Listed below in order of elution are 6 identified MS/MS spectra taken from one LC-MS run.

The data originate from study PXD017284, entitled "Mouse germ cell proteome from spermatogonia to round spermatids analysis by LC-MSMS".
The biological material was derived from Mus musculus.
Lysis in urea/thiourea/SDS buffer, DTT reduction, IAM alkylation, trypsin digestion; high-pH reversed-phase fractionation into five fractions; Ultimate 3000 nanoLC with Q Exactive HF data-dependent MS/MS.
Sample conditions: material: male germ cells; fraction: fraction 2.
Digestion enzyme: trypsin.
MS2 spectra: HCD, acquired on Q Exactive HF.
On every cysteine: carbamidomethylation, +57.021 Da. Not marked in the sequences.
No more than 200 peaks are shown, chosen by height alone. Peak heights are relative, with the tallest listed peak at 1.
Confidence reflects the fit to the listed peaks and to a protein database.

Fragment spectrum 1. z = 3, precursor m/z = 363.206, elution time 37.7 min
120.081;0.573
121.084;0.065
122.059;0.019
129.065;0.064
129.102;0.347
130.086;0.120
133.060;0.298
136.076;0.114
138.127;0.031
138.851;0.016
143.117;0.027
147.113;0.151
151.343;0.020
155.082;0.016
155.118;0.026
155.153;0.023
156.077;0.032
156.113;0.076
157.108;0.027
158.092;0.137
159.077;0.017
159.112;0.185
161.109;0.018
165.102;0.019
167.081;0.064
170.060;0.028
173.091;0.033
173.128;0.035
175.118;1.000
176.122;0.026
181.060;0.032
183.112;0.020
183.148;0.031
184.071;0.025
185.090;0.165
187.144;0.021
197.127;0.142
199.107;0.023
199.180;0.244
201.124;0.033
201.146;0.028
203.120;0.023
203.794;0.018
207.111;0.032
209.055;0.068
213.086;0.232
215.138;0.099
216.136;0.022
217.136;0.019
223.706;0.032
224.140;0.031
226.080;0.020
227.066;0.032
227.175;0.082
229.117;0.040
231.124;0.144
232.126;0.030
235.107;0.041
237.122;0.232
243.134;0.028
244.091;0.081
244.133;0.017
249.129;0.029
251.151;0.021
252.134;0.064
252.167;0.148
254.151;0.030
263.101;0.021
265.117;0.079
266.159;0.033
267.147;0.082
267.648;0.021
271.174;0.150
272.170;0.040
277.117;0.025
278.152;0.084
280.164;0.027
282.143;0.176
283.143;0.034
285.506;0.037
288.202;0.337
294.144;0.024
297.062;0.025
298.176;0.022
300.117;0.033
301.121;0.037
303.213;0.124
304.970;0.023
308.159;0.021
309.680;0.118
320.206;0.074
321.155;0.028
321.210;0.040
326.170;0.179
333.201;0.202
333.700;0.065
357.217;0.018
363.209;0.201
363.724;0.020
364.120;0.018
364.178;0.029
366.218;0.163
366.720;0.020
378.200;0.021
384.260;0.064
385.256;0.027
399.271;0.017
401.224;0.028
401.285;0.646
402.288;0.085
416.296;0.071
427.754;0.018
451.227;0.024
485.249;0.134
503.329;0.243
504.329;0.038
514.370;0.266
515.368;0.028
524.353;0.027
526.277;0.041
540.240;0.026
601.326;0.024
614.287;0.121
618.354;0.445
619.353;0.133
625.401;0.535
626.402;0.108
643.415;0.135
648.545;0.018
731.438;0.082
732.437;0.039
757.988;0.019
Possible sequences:
1. DQIIDSLKR | 0.99
Annotated peaks:
y1	175.118
y5	618.354
y4	503.329
p³⁺	363.209
y6²⁺	366.218
y4²⁺	252.167
y1-NH3	158.092
y5+i	619.353
y2	303.213
y5²⁺	309.680
y6	731.438
b2	244.091
y3	416.296
y6+i	732.437
y4+i	504.329
b2-NH3	227.066
y1-H2O	157.108
y1+i	176.122
y5-NH3	601.326
b2-H2O	226.080
y6²⁺+i	366.720
y6-H2O²⁺	357.217
y3-NH3	399.271

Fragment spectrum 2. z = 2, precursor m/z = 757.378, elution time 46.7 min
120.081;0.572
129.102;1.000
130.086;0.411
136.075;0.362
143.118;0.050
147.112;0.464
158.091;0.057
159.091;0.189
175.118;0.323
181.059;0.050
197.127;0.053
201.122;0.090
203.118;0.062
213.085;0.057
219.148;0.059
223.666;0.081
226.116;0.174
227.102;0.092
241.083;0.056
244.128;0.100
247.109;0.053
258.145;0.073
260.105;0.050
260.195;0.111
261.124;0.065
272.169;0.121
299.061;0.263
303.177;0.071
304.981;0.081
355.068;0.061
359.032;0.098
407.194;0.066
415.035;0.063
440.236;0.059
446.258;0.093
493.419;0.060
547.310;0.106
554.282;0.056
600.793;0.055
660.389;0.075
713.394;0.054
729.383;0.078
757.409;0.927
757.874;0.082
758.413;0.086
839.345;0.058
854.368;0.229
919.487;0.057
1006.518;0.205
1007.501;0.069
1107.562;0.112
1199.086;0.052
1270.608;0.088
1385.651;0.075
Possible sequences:
1. KDYTSGAMLTGELK | 0.99
Annotated peaks:
y1-H2O	129.102
y1	147.112
y1-NH3	130.086
imm. Y	136.075
b8	854.368
y10	1006.518
b2-H2O	226.116
y11	1107.562
y2	260.195
y5	547.310
b2	244.128
y4	446.258
b2-NH3	227.102
y6	660.389
y13	1385.651
b3	407.194
y9	919.487
y11²⁺	554.282
internal-GAM	260.105

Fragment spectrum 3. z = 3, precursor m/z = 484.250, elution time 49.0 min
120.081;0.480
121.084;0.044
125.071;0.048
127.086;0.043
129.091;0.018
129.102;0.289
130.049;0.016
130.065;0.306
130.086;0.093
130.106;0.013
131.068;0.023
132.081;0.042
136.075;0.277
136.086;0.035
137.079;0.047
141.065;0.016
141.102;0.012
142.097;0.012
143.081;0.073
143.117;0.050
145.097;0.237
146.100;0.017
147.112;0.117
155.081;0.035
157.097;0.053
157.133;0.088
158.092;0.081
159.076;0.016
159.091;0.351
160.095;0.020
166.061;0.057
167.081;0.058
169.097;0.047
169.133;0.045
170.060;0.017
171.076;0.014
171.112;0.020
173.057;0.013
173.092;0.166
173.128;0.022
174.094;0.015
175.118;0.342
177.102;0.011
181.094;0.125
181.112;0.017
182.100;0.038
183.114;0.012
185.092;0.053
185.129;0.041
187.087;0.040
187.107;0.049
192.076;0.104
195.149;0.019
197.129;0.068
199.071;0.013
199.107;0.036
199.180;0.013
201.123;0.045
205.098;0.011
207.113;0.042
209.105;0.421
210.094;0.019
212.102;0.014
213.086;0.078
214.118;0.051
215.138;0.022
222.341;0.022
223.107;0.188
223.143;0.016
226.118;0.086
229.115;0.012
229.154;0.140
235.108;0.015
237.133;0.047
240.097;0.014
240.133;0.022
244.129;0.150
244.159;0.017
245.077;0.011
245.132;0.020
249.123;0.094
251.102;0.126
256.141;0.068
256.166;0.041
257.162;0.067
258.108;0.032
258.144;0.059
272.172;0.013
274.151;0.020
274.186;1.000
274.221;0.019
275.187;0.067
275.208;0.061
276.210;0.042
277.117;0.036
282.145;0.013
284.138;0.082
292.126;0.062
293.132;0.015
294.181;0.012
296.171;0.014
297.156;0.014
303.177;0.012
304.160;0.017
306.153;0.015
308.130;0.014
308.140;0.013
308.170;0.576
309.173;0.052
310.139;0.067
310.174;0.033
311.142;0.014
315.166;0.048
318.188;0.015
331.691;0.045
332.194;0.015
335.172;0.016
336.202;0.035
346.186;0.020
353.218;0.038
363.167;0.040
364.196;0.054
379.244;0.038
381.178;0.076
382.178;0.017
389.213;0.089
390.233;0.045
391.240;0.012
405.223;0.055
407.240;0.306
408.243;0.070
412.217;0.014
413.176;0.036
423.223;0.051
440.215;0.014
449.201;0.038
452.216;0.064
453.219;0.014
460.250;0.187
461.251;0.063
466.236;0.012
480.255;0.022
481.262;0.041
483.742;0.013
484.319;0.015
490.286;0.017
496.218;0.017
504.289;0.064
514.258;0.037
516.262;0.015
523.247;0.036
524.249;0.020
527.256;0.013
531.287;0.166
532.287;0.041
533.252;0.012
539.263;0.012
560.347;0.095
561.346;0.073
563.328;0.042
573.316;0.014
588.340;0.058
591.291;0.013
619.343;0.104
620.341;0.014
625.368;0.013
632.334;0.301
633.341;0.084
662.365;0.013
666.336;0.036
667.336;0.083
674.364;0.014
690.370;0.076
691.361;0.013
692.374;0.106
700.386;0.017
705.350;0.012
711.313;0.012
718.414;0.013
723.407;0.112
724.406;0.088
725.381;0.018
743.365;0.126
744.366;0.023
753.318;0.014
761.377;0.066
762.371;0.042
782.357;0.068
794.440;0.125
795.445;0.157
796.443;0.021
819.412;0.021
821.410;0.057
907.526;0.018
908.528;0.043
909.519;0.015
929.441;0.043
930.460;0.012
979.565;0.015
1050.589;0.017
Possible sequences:
1. AHVVPWETAADVR | 0.99
Annotated peaks:
y2	274.186
b3	308.170
b2	209.105
imm. W	159.091
y1	175.118
b4	407.240
y6	632.334
y4	460.250
y5	531.287
internal-TAA	244.129
y7-H2O	743.365
y3	389.213
internal-TAA-H2O	226.118
y6+i	633.341
y1-NH3	158.092
b6	690.370
b4+i	408.243
y2-NH3	257.162
y2+i	275.187
y7	761.377
b5	504.289
y4+i	461.251
b3+i	309.173
y8-H2O	929.441
y5+i	532.287
a4	379.244
y5-NH3	514.258
internal-HVV	336.202
internal-AAD	258.108
y7-H2O+i	744.366
b7	819.412
internal-TAA+i	245.132
imm. W+i	160.095

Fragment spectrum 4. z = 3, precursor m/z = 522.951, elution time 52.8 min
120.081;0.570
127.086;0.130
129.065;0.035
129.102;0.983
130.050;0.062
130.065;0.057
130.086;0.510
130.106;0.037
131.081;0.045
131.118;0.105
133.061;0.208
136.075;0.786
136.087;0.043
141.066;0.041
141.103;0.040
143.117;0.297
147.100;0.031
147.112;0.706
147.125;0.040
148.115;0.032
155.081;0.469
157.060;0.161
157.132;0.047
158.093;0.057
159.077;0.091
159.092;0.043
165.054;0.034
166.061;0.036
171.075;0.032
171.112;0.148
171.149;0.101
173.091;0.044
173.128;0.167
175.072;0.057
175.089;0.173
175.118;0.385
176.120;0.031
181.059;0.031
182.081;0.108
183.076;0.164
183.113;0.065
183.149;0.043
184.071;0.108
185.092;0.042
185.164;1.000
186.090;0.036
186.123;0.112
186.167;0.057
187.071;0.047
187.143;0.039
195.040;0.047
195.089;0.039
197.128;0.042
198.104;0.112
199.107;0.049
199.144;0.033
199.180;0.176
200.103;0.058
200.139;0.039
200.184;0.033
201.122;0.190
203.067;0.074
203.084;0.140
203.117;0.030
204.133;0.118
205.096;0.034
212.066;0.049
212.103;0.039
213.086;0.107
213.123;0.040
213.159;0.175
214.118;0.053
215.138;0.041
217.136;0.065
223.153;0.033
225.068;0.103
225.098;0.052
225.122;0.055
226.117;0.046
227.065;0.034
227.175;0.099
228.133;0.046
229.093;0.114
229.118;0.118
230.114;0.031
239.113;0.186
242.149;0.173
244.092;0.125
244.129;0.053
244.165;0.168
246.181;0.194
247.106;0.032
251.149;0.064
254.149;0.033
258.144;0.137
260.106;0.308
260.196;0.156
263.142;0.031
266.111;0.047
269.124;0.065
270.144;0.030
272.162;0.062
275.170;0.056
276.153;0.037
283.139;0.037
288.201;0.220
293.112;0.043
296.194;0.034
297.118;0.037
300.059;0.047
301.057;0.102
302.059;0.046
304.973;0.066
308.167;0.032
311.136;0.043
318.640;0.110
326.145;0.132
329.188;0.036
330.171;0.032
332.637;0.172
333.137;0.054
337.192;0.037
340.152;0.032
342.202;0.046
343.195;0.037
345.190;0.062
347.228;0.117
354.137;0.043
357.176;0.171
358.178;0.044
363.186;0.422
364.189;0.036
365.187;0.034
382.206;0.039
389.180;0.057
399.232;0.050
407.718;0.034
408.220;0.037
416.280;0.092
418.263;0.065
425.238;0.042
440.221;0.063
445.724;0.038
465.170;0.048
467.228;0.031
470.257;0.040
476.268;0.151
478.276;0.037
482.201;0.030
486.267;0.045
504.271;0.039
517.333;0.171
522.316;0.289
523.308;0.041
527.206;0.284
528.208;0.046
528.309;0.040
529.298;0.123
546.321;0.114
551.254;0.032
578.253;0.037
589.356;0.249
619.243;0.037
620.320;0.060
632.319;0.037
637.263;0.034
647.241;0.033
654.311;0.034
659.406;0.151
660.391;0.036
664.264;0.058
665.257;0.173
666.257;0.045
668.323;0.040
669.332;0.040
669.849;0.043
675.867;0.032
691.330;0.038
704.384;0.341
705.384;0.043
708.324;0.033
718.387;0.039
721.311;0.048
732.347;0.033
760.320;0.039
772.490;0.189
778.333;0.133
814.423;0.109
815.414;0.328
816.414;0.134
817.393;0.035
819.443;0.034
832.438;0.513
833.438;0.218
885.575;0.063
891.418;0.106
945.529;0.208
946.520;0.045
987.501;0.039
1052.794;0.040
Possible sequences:
1. QAETDHLLLQASLK | 0.99
Annotated peaks:
y1-H2O	129.102
y1	147.112
y1-NH3	130.086
b5-H2O	527.206
y4-NH3²⁺	201.122
y7	772.490
b6-H2O²⁺	332.637
b2-NH3	183.076
y2	260.196
y6	659.406
b7-NH3	778.333
y5-NH3	529.298
y3	347.228
y5	546.321
b8-NH3	891.418
y4	418.263
y8	885.575
internal-ASL	272.162
b6-H2O	664.264
b2	200.103
b7-H2O²⁺	389.180
b6-H2O²⁺+i	333.137
b5-H2O+i	528.208
internal-TDH	354.137
b3-H2O	311.136
y5-H2O	528.309
b8-H2O²⁺	445.724
internal-ASL-H2O	254.149
y1+i	148.115
y12-NH3²⁺	675.867

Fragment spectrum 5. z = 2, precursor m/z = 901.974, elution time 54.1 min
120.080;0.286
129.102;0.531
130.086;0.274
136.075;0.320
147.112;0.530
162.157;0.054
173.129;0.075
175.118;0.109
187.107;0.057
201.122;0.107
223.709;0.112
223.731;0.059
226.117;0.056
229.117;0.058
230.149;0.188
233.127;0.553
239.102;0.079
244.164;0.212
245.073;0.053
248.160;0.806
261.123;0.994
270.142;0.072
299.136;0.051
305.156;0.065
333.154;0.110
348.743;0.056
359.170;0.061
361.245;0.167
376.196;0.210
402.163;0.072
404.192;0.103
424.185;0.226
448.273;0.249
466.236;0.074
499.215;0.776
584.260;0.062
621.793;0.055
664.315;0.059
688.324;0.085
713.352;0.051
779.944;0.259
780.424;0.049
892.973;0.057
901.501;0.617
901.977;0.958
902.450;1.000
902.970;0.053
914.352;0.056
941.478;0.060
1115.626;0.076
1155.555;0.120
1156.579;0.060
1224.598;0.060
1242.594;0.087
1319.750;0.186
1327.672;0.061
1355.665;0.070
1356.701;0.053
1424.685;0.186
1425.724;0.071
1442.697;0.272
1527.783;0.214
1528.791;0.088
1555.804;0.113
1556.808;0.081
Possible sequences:
1. EDSLSRPQLESLSITK | 0.99
Annotated peaks:
p²⁺	901.977
y2	248.160
y1-H2O	129.102
y1	147.112
y1-NH3	130.086
b13	1442.697
y14²⁺	779.944
y4	448.273
y2-H2O	230.149
b13-H2O	1424.685
y3	361.245
b10	1155.555
b14	1555.804
b11	1242.594
b6	688.324
b14+i	1556.808
y10	1115.626
b12	1355.665
a12	1327.672
b11-H2O	1224.598
p-H2O²⁺	892.973
b11²⁺	621.793
b2	245.073
b13-NH3²⁺	713.352

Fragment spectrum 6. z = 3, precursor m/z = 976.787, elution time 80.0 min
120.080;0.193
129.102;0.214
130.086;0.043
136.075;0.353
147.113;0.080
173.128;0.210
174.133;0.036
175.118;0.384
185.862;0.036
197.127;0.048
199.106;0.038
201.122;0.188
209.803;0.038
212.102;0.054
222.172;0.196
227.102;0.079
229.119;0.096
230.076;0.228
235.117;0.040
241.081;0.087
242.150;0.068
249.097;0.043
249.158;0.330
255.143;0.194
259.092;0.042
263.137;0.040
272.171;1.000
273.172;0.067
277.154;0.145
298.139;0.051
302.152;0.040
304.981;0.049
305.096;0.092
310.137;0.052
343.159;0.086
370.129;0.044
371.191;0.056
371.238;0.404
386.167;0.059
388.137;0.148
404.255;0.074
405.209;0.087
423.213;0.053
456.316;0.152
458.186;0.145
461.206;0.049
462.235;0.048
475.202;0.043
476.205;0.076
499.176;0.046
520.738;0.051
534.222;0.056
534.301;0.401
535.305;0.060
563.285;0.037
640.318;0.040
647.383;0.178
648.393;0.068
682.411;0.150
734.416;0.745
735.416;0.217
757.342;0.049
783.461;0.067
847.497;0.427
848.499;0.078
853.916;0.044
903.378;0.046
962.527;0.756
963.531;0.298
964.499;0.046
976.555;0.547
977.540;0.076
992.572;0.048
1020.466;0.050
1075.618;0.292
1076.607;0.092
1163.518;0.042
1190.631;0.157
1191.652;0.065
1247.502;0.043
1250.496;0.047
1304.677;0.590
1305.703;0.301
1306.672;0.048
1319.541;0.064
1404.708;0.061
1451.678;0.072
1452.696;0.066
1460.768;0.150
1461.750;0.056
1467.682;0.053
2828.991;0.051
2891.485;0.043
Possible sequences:
1. YIQGTGGDEVDDSMGVNDIDISLYVPR | 0.99
Annotated peaks:
y2	272.171
y8	962.527
y6	734.416
y11	1304.677
y7	847.497
y3	371.238
y4	534.301
y1	175.118
imm. Y	136.075
a2	249.158
y8+i	963.531
y9	1075.618
internal-ND	230.076
y6+i	735.416
internal-IS-CO	173.128
y2-NH3	255.143
internal-IS	201.122
y5	647.383
y10	1190.631
y13	1460.768
b2	277.154
internal-NDID	458.186
internal-EV	229.119
b3	405.209
internal-NDI	343.159
y7+i	848.499
internal-IQ	242.150
y2+i	273.172
b13-H2O	1319.541
y4+i	535.305
internal-GVND	386.167
b10	1020.466
internal-VP	197.127
b4	462.235
b12	1250.496
b9-H2O	903.378
internal-YV	263.137
b5	563.285
internal-IS-CO+i	174.133